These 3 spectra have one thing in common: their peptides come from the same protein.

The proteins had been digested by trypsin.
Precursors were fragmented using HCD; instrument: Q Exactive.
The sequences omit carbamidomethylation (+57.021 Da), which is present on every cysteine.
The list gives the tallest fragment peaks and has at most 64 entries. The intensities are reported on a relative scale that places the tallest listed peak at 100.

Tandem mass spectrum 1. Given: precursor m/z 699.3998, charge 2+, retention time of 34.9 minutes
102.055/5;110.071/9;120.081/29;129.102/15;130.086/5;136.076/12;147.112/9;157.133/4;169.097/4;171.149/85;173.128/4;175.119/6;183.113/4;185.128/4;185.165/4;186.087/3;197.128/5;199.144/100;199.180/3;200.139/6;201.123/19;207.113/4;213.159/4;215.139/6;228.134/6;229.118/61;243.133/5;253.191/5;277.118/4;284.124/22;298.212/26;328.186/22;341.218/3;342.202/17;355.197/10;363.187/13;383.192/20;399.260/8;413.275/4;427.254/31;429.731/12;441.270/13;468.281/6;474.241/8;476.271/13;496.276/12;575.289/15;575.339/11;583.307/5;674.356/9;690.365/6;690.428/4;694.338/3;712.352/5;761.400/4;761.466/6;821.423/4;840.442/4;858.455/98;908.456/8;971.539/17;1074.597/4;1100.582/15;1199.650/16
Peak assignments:
- y1, 147.112
- y3, 363.187
- y4, 476.271
- y5, 575.339
- y6, 690.365
- y7, 761.400
- y8, 858.455
- y8^2, 429.731
- y9, 971.539
- y10, 1100.582
- y11, 1199.650
- b2, 199.144
- b3, 298.212
- b4, 427.254
- y1-H2O, 129.102
- y1-NH3, 130.086
- y8-H2O, 840.442
- a2, 171.149
- a4, 399.260
- internal PA, 169.097
- internal LS-CO, 173.128
- internal LS-H2O, 183.113
- internal VL-CO, 185.165
- internal LS, 201.123
- internal VL, 213.159
- internal EI-CO, 215.139
- internal VE, 229.118
- internal EI, 243.133
- internal PAD, 284.124
- internal VVE, 328.186
- internal VEI, 342.202
- internal PADV, 383.192
- internal VVEI, 441.270
- internal PADVL, 496.276
- internal PADVLS, 583.307
- imm. E, 102.055
Interpretation: VVVEIPADVLSEK, firm, 99%

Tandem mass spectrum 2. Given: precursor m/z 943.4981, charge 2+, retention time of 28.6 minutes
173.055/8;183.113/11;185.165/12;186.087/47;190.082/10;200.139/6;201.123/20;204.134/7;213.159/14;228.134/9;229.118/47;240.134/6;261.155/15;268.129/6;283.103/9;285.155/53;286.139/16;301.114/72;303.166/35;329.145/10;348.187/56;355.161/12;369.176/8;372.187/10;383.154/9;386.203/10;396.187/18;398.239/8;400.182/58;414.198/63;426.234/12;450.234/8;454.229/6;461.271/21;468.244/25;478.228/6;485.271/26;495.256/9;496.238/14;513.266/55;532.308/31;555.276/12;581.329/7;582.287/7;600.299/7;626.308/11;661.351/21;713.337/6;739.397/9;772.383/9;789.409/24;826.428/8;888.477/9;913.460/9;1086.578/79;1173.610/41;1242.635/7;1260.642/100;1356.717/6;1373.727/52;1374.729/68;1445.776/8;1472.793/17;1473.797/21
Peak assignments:
- y2, 204.134
- y3, 261.155
- y4, 348.187
- y5, 461.271
- y6, 532.308
- y7, 661.351
- y8, 789.409
- y9, 888.477
- y11, 1086.578
- y12, 1173.610
- y13, 1260.642
- y14, 1373.727
- y15, 1472.793
- b2, 229.118
- b3, 286.139
- b4, 414.198
- b5, 513.266
- y8-NH3, 772.383
- y13-H2O, 1242.635
- b3-H2O, 268.129
- b4-H2O, 396.187
- b5-H2O, 495.256
- b5-NH3, 496.238
- a2, 201.123
- a4, 386.203
- a5, 485.271
- internal DG, 173.055
- internal VI-CO, 185.165
- internal GQ, 186.087
- internal QV-CO, 200.139
- internal VI, 213.159
- internal QV, 228.134
- internal GQV, 285.155
- internal DGQ, 301.114
- internal QEA, 329.145
- internal GQVI, 398.239
- internal DGQV, 400.182
- internal PTVQ, 426.234
- internal PTVQE, 555.276
- y14 isotope, 1374.729
- y15 isotope, 1473.797
Interpretation: LDGQVISSPTVQEAISGGK, firm, 99%

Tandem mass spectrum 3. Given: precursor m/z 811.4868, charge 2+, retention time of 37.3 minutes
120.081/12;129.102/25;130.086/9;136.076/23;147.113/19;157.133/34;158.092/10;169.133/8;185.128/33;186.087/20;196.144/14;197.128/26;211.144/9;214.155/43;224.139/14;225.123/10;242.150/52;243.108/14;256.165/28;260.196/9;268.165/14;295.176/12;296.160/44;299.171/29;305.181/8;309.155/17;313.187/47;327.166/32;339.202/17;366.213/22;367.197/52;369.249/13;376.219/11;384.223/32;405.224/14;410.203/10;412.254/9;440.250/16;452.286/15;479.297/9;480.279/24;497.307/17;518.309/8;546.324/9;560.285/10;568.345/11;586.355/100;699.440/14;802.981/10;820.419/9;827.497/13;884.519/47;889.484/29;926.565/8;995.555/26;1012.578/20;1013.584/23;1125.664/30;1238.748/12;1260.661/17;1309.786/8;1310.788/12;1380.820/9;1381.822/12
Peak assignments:
- y1, 147.113
- y2, 260.196
- y5, 586.355
- y6, 699.440
- y8, 827.497
- y9, 884.519
- y10, 1012.578
- y11, 1125.664
- y12, 1238.748
- y13, 1309.786
- y14, 1380.820
- b2, 242.150
- b3, 313.187
- b4, 384.223
- b5, 497.307
- y1-H2O, 129.102
- y1-NH3, 130.086
- y5-H2O, 568.345
- y10-NH3, 995.555
- b2-H2O, 224.139
- b2-NH3, 225.123
- b3-H2O, 295.176
- b3-NH3, 296.160
- b4-H2O, 366.213
- b4-NH3, 367.197
- b5-H2O, 479.297
- b5-NH3, 480.279
- a2, 214.155
- internal LA-CO, 157.133
- internal QG-CO, 158.092
- internal LA, 185.128
- internal QG, 186.087
- internal LP, 211.144
- internal QGG, 243.108
- internal LAA, 256.165
- internal LQG, 299.171
- internal PTQ-H2O, 309.155
- internal PTQ, 327.166
- internal GALP, 339.202
- internal LAAL, 369.249
- internal LLQG, 412.254
- internal LPTQ, 440.250
- y10 isotope, 1013.584
- y13 isotope, 1310.788
- y14 isotope, 1381.822
Interpretation: QLAALLQGGALPTQIK, firm, 99%

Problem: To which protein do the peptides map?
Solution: Protein-export membrane protein SecD (secD, B5Y8Y2, Coprothermobacter proteolyticus).

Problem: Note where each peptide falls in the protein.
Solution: VVVEIPADVLSEK (108-120), LDGQVISSPTVQEAISGGK (196-214), QLAALLQGGALPTQIK (228-243).

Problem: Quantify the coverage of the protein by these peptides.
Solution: 48 of 425 amino acid residues (11%).